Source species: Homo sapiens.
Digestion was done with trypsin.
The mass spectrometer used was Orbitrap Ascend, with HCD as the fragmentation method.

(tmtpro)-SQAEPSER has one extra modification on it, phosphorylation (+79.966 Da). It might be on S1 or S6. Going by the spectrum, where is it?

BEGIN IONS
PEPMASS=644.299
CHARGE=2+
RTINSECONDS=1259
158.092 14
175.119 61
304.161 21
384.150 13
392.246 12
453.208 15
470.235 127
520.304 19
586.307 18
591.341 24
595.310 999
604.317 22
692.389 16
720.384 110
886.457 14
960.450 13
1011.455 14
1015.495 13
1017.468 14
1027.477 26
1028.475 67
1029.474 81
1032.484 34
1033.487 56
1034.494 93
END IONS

The modification is on S6: (tmtpro)-SQAEPS(ph)ER. There is a fit between b(2) at 520.304, b(3) at 591.341 and b(4) at 720.384 and S6, and none between b(2) at 520.304, b(3) at 591.341 and b(4) at 720.384 and S1.

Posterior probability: 99%
Annotation: y(1)-NH3 158.092 | y(1) 175.119 | y(2) 304.161 | b(1) 392.246 | y(4)-H3PO4 470.235 | b(2) 520.304 | b(3) 591.341 | precursor-H3PO4(2+) 595.310 | a(4) 692.389 | b(4) 720.384 | b(6)-H3PO4 886.457 | b(7)-H3PO4 1015.495